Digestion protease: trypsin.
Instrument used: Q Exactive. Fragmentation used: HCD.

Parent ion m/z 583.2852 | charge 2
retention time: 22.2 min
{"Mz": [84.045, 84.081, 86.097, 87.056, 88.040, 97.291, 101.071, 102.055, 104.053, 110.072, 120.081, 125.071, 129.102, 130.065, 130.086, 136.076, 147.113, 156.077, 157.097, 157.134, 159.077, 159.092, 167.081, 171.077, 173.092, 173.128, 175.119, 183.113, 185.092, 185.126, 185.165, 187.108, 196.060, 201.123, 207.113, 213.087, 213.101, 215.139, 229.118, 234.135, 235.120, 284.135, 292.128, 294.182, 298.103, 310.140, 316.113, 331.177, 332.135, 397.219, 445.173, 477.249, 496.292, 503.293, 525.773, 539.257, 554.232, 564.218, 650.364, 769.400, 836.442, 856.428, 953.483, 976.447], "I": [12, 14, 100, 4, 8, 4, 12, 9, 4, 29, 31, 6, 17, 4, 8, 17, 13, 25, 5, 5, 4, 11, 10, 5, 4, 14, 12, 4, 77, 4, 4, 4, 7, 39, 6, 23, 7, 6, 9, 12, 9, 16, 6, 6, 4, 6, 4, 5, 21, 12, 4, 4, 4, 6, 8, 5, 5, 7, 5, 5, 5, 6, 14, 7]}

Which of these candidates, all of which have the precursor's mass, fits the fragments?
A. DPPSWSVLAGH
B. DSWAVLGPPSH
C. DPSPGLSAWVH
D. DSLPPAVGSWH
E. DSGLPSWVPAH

A; DPPSWSVLAGH. b and y ions matched: 12 for A, 2 for B, 6 for C, 2 for D and 2 for E.

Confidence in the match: 99%
Peak annotations: 86.097 [imm L/I]; 88.040 [a1]; 110.072 [imm H]; 156.077 [y1]; 159.092 [imm W]; 185.092 [a2]; 187.108 [internal SV]; 213.087 [b2]; 213.101 [y2]; 284.135 [y3]; 292.128 [b3-H2O]; 310.140 [b3]; 397.219 [y4]; 477.249 [y9²⁺]; 496.292 [y5]; 525.773 [y10²⁺]; 769.400 [y7]; 856.428 [y8]; 953.483 [b9]